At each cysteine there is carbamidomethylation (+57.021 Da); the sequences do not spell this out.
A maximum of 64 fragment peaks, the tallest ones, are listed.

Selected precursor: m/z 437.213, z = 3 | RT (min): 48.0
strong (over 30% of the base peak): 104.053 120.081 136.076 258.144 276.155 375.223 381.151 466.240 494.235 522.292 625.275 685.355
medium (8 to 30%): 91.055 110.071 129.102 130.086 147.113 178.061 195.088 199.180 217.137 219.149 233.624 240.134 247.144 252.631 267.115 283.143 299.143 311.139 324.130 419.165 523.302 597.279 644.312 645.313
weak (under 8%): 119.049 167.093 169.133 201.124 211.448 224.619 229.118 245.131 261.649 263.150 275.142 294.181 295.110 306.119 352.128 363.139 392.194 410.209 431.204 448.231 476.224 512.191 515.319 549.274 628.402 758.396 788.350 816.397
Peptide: GHEGIMYFVEK - near certain, 99%
Mods: none | Monoisotopic mass: 1308.6173 Da | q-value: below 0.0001 | Species: Mus musculus | Neutral mass: 1308.617 Da | Order not shown by the fragments: G1-H2
Labelled peaks: imm. M 104.05 | imm. H 110.07 | imm. F 120.08 | y1-H2O 129.10 | y1-NH3 130.09 | imm. Y 136.08 | y1 147.11 | a2 167.09 | b2 195.09 | internal VE-CO 201.12 | internal IM-CO 217.14 | internal FV-CO 219.15 | internal VE 229.12 | internal IM 245.13 | internal FV 247.14 | y2-H2O 258.14 | y4^2 261.65 | internal MY-CO 267.12 | y2 276.16 | internal YF-CO 283.14 | internal MY 295.11 | b3-H2O 306.12 | internal YF 311.14 | b3 324.13 | b4-H2O 363.14 | y3 375.22 | b4 381.15 | internal YFV 410.21 | a5 466.24 | b5-H2O 476.22 | b5 494.24 | y4 522.29 | y9-H2O^2 549.27 | a6 597.28 | b6 625.28 | y5 685.36 | y6 816.40

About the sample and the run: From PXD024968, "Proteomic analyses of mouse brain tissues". The origin of the sample is Mus musculus. Protease used: trypsin. Mass spectrometer Q Exactive HF, fragmentation HCD.